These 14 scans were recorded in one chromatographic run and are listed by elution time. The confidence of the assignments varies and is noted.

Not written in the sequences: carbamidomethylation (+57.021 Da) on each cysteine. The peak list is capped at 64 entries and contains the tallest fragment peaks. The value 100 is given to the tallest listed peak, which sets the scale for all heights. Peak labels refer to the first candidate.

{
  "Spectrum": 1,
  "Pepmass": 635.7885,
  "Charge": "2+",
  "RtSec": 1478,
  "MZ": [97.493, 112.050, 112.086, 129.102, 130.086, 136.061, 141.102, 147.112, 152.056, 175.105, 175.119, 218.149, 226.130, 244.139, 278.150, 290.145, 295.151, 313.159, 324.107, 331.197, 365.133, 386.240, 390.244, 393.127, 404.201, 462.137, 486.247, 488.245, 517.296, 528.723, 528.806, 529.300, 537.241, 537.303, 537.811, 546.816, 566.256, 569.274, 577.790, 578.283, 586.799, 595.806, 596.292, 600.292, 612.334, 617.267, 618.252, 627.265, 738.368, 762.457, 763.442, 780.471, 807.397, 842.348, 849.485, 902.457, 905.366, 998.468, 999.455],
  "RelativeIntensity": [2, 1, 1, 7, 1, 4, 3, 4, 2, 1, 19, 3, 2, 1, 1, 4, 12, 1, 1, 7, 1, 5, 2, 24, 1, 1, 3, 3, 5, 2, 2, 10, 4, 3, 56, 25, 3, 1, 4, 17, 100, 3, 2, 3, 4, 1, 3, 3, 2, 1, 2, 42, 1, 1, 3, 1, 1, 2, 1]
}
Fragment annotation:
175.119  y1 +R
390.244  y3 +SK
780.471  y7
324.107  b2 +S(ph)R
762.457  y7-H2O
763.442  y7-NH3
849.485  y8-H3PO4
226.130  b2-H3PO4
393.127  b3-H3PO4
998.468  b9-H3PO4
586.799  prec-H3PO4++
627.265  prec-NH3++
112.086  R-NH3 immonium
Candidate sequences:
1. S(ph)RS(ph)PPPVSKR (prob. 90%)
Chemical formula: C47H85N17O20P2 | Residues the ladder does not order: S1-R2, P4-V7, S8-K9

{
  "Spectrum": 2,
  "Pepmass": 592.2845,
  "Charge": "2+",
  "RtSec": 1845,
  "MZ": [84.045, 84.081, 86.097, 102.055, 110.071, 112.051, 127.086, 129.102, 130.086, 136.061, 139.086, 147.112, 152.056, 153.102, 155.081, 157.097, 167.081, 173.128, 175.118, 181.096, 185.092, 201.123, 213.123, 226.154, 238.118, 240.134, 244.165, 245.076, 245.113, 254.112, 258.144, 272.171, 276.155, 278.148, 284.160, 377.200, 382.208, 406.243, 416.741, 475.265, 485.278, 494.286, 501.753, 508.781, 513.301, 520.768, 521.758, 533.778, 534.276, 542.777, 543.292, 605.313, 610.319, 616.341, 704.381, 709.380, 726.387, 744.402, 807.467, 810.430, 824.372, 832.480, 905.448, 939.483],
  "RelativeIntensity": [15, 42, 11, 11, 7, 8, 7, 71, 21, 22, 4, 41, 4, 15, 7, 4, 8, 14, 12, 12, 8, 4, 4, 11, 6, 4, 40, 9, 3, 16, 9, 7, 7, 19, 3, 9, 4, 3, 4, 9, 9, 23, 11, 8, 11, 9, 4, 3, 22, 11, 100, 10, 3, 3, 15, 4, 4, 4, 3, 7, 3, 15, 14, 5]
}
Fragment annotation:
147.112  y1 +K
276.155  y2 +E
377.200  y3 +T
605.313  y5 +EV
704.381  y6 +V
832.480  y7 +K
416.741  y7++
508.781  y9++ +PS
129.102  y1-H2O
130.086  y1-NH3
258.144  y2-H2O
167.081  b2-H3PO4
254.112  b3-H3PO4
382.208  b4-H3PO4
610.319  b6-H3PO4
709.380  b7-H3PO4
810.430  b8-H3PO4
939.483  b9-H3PO4
543.292  prec-H3PO4++
84.045  E-H2O immonium
84.081  K-NH3 immonium
102.055  E immonium
Candidate sequences:
1. S(ph)PSKVEVTEK (prob. 95%)
Chemical formula: C47H83N12O21P | Residues the ladder does not order: P2-S3, E6-V7

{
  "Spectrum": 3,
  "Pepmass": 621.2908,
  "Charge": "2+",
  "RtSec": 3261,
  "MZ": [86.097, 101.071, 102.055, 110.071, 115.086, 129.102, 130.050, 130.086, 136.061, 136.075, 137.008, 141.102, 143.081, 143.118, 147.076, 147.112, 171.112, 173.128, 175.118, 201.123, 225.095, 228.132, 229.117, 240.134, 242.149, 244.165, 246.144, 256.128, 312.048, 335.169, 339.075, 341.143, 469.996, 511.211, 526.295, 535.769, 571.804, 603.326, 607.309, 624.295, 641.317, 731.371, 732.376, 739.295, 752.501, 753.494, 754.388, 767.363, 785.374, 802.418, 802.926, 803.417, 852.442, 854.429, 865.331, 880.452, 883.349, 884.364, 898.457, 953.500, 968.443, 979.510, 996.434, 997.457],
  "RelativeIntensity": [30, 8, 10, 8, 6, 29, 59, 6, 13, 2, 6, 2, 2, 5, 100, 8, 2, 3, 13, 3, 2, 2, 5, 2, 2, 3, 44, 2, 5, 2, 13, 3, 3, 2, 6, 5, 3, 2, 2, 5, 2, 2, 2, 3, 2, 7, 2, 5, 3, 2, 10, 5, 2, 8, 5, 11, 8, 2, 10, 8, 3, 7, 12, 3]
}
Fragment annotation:
147.076  y1 +Q
246.144  y2 +V
884.364  y8
739.295  b6
883.349  b8 +SG
996.434  b9 +I
130.050  y1-NH3
228.132  y2-H2O
229.117  y2-NH3
240.134  b2-NH3
526.295  b5-H3PO4
641.317  b6-H3PO4
785.374  b8-H3PO4
865.331  b8-H2O
898.457  b9-H3PO4
968.443  a9
143.118  internal-GI-CO
171.112  internal-GI
86.097  L/I immonium
101.071  Q immonium
Candidate sequences:
1. KQTS(ph)VDSGIVQ (prob. 75%)
2. KQT(ph)SVDSGIVQ (prob. 25%)

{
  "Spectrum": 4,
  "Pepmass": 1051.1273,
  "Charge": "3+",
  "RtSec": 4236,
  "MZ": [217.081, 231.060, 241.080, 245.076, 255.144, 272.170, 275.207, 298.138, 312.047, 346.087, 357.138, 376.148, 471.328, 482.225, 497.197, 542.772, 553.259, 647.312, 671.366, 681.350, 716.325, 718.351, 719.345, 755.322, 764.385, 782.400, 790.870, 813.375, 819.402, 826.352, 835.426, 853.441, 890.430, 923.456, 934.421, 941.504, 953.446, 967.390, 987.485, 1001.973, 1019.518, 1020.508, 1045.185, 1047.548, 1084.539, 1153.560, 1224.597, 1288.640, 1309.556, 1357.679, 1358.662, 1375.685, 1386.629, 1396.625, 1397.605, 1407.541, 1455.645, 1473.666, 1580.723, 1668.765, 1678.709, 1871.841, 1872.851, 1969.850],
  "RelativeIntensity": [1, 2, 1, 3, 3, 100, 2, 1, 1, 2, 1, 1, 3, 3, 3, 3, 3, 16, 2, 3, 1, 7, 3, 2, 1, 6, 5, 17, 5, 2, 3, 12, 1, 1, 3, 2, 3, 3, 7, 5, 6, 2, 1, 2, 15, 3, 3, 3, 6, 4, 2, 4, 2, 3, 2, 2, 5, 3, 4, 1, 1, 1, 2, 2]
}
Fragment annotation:
272.170  y2 +PR
647.312  y5 +PYD
718.351  y6 +A
819.402  y7 +T
890.430  y8 +A
987.485  y9 +P
1084.539  y10 +P
542.772  y10++
1678.709  y16
782.400  b8
853.441  b9 +A
1386.629  b14
1473.666  b15 +S
255.144  y2-NH3
1153.560  y11-H3PO4
1224.597  y12-H3PO4
1580.723  y16-H3PO4
790.870  y16-H3PO4++
764.385  b8-H2O
835.426  b9-H2O
1019.518  b11-H3PO4
1288.640  b14-H3PO4
1375.685  b15-H3PO4
1455.645  b15-H2O
1969.850  b21-H3PO4
298.138  internal-PAE
357.138  internal-PSGD
376.148  internal-PYD
482.225  internal-PSPAE
553.259  internal-PSPAEA
Candidate sequences:
1. ATKPSPAEAPS(ph)PTASPSGDAS(ph)PPATAPYDPR (prob. 95%)
Chemical formula: C129H201N35O53P2 | Residues the ladder does not order: A1-E8, P10-A14, P16-S21, P27-D29, P30-R31

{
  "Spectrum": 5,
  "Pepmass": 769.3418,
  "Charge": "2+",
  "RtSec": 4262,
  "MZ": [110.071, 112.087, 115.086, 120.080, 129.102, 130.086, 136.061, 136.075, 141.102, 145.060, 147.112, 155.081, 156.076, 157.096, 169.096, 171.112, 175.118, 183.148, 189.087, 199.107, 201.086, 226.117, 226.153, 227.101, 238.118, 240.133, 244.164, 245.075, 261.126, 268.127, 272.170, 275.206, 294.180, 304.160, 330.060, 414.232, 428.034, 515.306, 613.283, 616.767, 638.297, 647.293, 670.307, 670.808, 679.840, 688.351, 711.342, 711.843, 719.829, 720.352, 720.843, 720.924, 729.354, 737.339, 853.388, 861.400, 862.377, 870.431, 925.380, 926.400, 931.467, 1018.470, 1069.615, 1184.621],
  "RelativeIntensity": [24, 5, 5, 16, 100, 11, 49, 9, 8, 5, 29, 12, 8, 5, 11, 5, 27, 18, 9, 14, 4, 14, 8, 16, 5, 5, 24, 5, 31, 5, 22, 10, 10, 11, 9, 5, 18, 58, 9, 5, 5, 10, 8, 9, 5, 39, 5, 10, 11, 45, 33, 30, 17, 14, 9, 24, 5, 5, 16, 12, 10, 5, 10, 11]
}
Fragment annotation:
147.112  y1 +K
294.180  y2 +F
925.380  y7
613.283  b4
129.102  y1-H2O
130.086  y1-NH3
861.400  y7-CH4SO
515.306  b4-H3PO4
870.431  b7-H3PO4
647.293  b10-H3PO4++
720.352  prec-H3PO4++
737.339  prec-CH4SO++
112.087  R-NH3 immonium
120.080  F immonium
Candidate sequences:
1. KRFT(ph)PEEEM(ox)FK (prob. 90%)
Chemical formula: C65H101N16O23PS | Residues the ladder does not order: K1-T4, P5-M9

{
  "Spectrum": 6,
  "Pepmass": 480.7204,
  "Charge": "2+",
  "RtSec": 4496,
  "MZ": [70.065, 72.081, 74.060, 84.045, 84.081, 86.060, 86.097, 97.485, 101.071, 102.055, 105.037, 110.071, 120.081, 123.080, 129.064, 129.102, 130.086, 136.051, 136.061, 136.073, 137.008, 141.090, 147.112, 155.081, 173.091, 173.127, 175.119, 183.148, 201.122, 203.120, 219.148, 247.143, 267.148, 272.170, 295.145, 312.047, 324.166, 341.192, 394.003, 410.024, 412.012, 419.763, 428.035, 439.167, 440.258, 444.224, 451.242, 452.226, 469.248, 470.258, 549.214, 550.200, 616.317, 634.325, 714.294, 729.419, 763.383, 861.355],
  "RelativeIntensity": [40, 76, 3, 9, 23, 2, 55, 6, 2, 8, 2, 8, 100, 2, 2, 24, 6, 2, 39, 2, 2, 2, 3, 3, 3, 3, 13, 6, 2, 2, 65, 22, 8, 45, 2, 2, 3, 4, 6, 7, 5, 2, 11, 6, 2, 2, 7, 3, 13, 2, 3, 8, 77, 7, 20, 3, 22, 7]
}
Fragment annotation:
175.119  y1 +R
272.170  y2 +P
439.167  y3 +S(ph)
714.294  y5 +FQ
861.355  y6 +F
247.143  b2 +VF
341.192  y3-H3PO4
469.248  y4-H3PO4
549.214  y4-H2O
550.200  y4-NH3
616.317  y5-H3PO4
763.383  y6-H3PO4
219.148  a2
267.148  internal-FF-CO
295.145  internal-FF
70.065  P immonium
72.081  V immonium
84.045  Q-NH3 immonium
101.071  Q immonium
120.081  F immonium
Candidate sequences:
1. VFFQS(ph)PR (prob. 99%)
Chemical formula: C42H62N11O13P | Residues the ladder does not order: F3-Q4

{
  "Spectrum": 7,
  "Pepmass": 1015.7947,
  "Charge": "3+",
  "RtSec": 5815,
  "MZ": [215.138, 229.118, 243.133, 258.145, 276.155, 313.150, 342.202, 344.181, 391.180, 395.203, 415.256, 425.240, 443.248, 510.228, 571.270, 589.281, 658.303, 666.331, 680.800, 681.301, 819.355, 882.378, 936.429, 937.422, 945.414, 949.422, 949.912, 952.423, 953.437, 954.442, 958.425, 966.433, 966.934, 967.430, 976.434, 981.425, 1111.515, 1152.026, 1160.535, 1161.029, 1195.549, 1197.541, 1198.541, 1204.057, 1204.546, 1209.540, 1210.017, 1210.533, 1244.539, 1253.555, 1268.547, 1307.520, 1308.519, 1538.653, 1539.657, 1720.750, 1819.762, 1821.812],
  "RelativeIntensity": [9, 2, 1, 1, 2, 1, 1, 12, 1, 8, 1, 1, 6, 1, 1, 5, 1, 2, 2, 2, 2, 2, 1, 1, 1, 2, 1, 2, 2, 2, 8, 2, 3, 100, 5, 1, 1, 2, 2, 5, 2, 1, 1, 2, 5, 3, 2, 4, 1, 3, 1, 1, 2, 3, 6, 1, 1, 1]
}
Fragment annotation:
276.155  y2 +EK
391.180  y3 +D
589.281  y5 +PT
1307.520  y10
215.138  b2 +TL
344.181  b3 +E
443.248  b4 +V
258.145  y2-H2O
571.270  y5-H2O
658.303  y6-H3PO4
949.422  y8-H3PO4
1209.540  y10-H3PO4
425.240  b4-H2O
415.256  a4
1308.519  y10 isotope
Candidate sequences:
1. TLEVVSPSQSVTGSAGHTPYYQS(ph)PTDEK (prob. 90%)
Chemical formula: C128H198N33O51P | Residues the ladder does not order: T1-L2, V5-T18, P19-S23, P24-T25, E27-K28

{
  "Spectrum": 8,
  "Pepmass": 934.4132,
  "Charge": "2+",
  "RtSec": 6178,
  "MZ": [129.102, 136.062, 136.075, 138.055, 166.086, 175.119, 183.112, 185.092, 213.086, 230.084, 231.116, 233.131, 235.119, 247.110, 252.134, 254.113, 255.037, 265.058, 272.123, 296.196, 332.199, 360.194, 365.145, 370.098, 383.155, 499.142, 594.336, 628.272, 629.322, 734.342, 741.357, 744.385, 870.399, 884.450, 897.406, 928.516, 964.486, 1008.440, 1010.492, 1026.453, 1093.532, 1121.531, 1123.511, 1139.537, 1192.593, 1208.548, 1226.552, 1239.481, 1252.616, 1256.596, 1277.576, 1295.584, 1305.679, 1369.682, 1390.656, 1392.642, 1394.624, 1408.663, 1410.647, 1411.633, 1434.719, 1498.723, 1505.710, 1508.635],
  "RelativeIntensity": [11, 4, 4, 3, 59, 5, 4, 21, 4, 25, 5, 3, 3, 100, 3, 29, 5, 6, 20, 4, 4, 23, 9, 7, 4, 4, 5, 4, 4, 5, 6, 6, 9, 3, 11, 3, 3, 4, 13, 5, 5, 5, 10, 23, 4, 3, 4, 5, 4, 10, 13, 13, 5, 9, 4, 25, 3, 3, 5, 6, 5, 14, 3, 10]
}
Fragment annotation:
370.098  y3 +SS(ph)P
499.142  y4 +E
1239.481  y10
1508.635  y13 +PTA
247.110  b2 +VM(ox)
360.194  b3 +I
964.486  b9
1093.532  b10 +E
1256.596  b11 +Y
1369.682  b12 +I
1498.723  b13 +E
185.092  y2-H3PO4
265.058  y2-H2O
272.123  y3-H3PO4
1410.647  y13-H3PO4
183.112  b2-CH4SO
296.196  b3-CH4SO
1192.593  b11-CH4SO
1305.679  b12-CH4SO
1434.719  b13-CH4SO
332.199  a3
628.272  internal-PHTEY
741.357  internal-PHTEYI
136.075  Y immonium
Candidate sequences:
1. VM(ox)IPTAPHTEYIESS(ph)P (prob. 98%)
Chemical formula: C79H123N18O30PS | Residues the ladder does not order: V1-M2, P4-A6, P7-T9, S14-P16

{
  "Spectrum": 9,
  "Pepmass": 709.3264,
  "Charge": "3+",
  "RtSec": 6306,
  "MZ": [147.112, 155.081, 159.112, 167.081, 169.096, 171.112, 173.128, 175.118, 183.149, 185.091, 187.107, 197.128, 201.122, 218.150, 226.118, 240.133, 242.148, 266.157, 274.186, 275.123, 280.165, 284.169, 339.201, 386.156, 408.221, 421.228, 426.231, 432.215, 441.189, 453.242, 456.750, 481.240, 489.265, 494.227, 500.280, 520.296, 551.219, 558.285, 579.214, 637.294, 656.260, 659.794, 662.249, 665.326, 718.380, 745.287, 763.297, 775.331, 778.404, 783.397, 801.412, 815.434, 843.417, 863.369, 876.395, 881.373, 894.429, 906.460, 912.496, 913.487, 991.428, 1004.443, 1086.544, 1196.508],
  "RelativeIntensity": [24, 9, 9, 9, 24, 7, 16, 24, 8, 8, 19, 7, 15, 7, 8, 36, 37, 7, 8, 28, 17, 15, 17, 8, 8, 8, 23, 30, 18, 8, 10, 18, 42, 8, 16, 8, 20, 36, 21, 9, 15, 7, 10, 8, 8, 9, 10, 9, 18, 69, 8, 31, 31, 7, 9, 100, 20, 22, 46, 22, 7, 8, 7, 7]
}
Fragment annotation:
147.112  y1 +K
489.265  y5
656.260  y6 +S(ph)
881.373  y8 +PQ
441.189  y8++
579.214  b5
763.297  b7 +PS
876.395  b8 +I
1004.443  b9 +Q
558.285  y6-H3PO4
783.397  y8-H3PO4
863.369  y8-H2O
991.428  y9-H2O
481.240  b5-H3PO4
665.326  b7-H3PO4
745.287  b7-H2O
778.404  b8-H3PO4
906.460  b9-H3PO4
551.219  a5
339.201  internal-LQP
426.231  internal-PSIQ
Candidate sequences:
1. S(ph)NSPLPSIQLQPQS(ph)PSASK (prob. 55%)
2. SNS(ph)PLPSIQLQPQS(ph)PSASK (prob. 30%)

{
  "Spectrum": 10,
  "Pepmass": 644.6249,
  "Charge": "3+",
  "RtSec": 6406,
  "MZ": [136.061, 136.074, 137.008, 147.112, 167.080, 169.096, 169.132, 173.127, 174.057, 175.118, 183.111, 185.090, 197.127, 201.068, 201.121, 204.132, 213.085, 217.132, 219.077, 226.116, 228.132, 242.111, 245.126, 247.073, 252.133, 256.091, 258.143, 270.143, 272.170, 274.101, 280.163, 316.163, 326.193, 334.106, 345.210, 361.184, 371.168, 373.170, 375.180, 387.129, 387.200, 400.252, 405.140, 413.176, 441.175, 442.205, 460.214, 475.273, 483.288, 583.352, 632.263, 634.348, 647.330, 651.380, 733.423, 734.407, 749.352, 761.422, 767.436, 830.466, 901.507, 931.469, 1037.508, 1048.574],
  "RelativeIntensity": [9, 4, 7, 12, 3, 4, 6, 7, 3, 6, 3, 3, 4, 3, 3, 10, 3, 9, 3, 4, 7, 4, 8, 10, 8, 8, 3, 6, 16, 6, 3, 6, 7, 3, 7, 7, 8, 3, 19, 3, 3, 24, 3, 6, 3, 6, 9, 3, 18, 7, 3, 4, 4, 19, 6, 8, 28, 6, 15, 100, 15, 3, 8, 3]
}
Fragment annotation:
147.112  y1 +K
204.132  y2 +G
400.252  y4 +PV
749.352  y7 +PAT(ph)
375.180  y7++
247.073  b2 +MD
334.106  b3 +S
405.140  b4 +A
632.263  b6 +VQ
483.288  y5-H3PO4
651.380  y7-H3PO4
326.193  y7-H3PO4++
387.129  b4-H2O
219.077  a2
256.091  internal-DSA-H2O
258.143  internal-SAV
274.101  internal-DSA
373.170  internal-DSAV
Candidate sequences:
1. MDSAVQAS(ph)LSLPAT(ph)PVGK (prob. 50%)
2. MDSAVQASLS(ph)LPAT(ph)PVGK (prob. 50%)

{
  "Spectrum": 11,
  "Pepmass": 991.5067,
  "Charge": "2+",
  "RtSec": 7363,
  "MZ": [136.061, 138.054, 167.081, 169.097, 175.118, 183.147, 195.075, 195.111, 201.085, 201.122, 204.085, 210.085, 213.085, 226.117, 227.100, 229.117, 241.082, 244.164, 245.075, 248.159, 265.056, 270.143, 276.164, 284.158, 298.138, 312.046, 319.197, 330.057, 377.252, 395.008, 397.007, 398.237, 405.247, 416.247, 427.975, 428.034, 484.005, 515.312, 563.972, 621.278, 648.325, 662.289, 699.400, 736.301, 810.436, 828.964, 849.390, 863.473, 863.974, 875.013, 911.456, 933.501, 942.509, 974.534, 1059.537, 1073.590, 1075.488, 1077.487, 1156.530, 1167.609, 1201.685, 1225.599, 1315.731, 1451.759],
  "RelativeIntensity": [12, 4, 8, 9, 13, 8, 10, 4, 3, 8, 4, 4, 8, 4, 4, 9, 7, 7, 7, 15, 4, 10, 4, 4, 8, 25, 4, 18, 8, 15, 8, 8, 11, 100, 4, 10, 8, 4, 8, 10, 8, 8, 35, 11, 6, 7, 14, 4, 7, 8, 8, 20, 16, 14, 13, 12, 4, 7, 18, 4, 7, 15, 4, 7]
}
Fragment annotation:
248.159  y2 +TK
319.197  y3 +A
416.247  y4 +P
515.312  y5 +V
699.400  y7 +PS
1073.590  y10 +VFQ
1201.685  y11 +K
1315.731  y12 +N
828.964  y15++ +LDL
398.237  y4-H2O
810.436  y8-NH3
863.473  y16-H3PO4++
942.509  prec-H3PO4++
270.143  internal-PAT
284.158  internal-PSV
863.974  y16-H3PO4++ isotope
Candidate sequences:
1. ASS(ph)LDLNKVFQPSVPATK (prob. 90%)
2. AS(ph)SLDLNKVFQPSVPATK (prob. 5%)
Chemical formula: C85H141N22O30P | Residues the ladder does not order: A1-S3, L4-L6, V9-Q11, P12-S13, T17-K18

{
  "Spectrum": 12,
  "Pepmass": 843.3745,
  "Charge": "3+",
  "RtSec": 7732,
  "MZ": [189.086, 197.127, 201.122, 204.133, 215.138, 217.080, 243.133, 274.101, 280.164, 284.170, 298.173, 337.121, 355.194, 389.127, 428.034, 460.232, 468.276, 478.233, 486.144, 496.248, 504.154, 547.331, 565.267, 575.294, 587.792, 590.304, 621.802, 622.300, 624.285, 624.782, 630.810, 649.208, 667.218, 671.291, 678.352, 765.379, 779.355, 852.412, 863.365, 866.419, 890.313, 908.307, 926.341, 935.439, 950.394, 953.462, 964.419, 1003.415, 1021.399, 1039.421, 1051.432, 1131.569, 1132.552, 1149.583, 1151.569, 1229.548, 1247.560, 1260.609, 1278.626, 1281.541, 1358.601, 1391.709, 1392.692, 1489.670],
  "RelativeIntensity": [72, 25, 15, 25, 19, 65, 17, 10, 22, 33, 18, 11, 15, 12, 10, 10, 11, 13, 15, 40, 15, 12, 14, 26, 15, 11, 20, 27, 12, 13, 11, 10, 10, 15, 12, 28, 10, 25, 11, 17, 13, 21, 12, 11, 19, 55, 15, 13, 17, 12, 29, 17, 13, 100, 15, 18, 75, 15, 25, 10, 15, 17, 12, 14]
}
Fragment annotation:
284.170  y2 +HK
496.248  y4 +PD
863.365  y7 +SLS(ph)
950.394  y8 +S
1051.432  y9 +T
1247.560  y11 +PV
624.285  y11++
1489.670  y13 +LE
852.412  y15++ +TL
217.080  b2 +SE
274.101  b3 +G
389.127  b4 +D
504.154  b5 +D
667.218  b6 +Y
926.341  b9 +SAT
1039.421  b10 +L
1281.541  b12 +LE
478.233  y4-H2O
565.267  y5-H3PO4
678.352  y6-H3PO4
765.379  y7-H3PO4
953.462  y9-H3PO4
1149.583  y11-H3PO4
1229.548  y11-H2O
575.294  y11-H3PO4++
1278.626  y12-H3PO4
1358.601  y12-H2O
1391.709  y13-H3PO4
486.144  b5-H2O
649.208  b6-H2O
1021.399  b10-H2O
189.086  a2
197.127  internal-PV
201.122  internal-VT
215.138  internal-TL
243.133  internal-LE
280.164  internal-PVT-H2O
298.173  internal-PVT
624.782  y11++ isotope
Candidate sequences:
1. SEGDDYSATLLEPVTSSLS(ph)PDHK (prob. 99%)
Chemical formula: C104H163N26O45P | Residues the ladder does not order: S1-E2, S7-A8, L11-E12, P13-V14, S17-S19, P20-D21, H22-K23

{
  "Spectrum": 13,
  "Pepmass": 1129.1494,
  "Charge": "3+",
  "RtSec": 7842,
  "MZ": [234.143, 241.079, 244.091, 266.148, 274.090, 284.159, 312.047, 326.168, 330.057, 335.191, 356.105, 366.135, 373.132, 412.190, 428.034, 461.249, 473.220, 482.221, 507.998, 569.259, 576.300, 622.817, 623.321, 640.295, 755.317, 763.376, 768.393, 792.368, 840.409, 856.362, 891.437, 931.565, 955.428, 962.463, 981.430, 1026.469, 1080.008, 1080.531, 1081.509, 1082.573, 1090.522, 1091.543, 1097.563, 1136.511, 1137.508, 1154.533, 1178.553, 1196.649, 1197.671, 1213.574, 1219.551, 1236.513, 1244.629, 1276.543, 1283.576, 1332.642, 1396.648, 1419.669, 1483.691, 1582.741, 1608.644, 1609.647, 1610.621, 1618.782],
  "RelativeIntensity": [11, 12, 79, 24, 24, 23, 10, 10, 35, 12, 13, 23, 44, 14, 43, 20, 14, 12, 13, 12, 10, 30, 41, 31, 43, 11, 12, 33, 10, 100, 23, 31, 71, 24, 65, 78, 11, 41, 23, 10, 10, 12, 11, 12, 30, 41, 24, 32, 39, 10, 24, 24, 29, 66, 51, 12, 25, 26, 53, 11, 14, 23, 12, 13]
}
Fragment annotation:
234.143  y2 +SK
335.191  y3 +T
482.221  y4 +M(ox)
640.295  y6 +SA
755.317  y7 +D
856.362  y8 +T
955.428  y9 +V
1026.469  y10 +A
1154.533  y11 +Q
1283.576  y12 +E
1396.648  y13 +L
1483.691  y14 +S
1582.741  y15 +V
840.409  y16++ +P
244.091  b2 +DQ
373.132  b3 +E
792.368  y8-CH4SO
891.437  y9-CH4SO
1090.522  y11-CH4SO
1136.511  y11-H2O
1137.508  y11-NH3
569.259  y11-NH3++
356.105  b3-NH3
1608.644  b14-H3PO4
266.148  internal-PVS-H2O
284.159  internal-PVS
1609.647  b14-H3PO4 isotope
Candidate sequences:
1. DQEPTTDM(ox)S(ph)KQDSFPVSLEQAVTDSAM(ox)TSK (prob. 30%)
2. DQEPTTDM(ox)SKQDS(ph)FPVSLEQAVTDSAM(ox)TSK (prob. 30%)
3. DQEPTT(ph)DM(ox)SKQDSFPVSLEQAVTDSAM(ox)TSK (prob. 20%)
4. DQEPT(ph)TDM(ox)SKQDSFPVSLEQAVTDSAM(ox)TSK (prob. 15%)

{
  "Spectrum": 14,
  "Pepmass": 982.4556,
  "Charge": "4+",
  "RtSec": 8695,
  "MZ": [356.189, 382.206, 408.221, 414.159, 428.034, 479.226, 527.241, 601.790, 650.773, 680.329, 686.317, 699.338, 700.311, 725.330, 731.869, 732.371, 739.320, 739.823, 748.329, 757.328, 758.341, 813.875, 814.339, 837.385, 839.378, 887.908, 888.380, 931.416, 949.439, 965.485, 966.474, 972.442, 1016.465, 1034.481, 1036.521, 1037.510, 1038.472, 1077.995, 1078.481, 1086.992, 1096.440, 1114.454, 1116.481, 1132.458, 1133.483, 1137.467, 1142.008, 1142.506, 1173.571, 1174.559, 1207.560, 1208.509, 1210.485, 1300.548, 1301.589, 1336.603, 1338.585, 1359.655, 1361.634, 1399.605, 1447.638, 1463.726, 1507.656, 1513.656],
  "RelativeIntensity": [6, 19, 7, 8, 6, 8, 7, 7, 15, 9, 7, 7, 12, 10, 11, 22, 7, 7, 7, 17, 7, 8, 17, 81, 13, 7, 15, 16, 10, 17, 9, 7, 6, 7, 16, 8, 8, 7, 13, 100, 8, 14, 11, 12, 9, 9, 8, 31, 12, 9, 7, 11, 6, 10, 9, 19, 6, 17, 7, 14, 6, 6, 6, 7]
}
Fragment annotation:
479.226  y5
837.385  y9
965.485  y10 +K
1036.521  y11 +A
1173.571  y12 +H
1359.655  y13 +W
680.329  y13++
887.908  y17++
931.416  y18++ +S
1038.472  y20++ +DV
1086.992  y21++ +P
1207.560  y23++ +IQ
1132.458  b11
1300.548  b13 +PA
650.773  b13++
1399.605  b14 +V
700.311  b14++
1513.656  b15 +N
757.328  b15++
813.875  b16++ +I
972.442  y19-NH3++
1077.995  y21-H2O++
1078.481  y21-NH3++
1142.008  y22-H2O++
1142.506  y22-NH3++
1034.481  b11-H3PO4
1114.454  b11-H2O
601.790  b13-H3PO4++
748.329  b15-H2O++
356.189  internal-NIQ
382.206  internal-PAVN
Candidate sequences:
1. SPS(ph)PTVHASSTPAVNIQPDVSGGWDWHAKPGGFGMGSK (prob. 40%)
2. SPSPTVHAS(ph)STPAVNIQPDVSGGWDWHAKPGGFGMGSK (prob. 15%)
3. S(ph)PSPTVHASSTPAVNIQPDVSGGWDWHAKPGGFGMGSK (prob. 15%)
4. SPSPT(ph)VHASSTPAVNIQPDVSGGWDWHAKPGGFGMGSK (prob. 5%)

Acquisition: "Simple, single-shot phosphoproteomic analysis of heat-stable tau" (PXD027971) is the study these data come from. The study's record names Macaca mulatta and Rattus norvegicus. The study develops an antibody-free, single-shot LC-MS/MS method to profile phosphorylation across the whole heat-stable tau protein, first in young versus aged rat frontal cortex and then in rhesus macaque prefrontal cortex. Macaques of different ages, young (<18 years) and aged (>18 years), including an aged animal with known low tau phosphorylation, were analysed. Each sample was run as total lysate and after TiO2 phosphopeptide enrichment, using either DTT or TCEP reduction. Sample conditions: material: dorsolateral prefrontal cortex; time: 25.3 years of age; age group: aged; extract: heat-stable fraction, TiO2 phosphopeptide enrichment. Proteolysis: trypsin. Acquired on Q Exactive.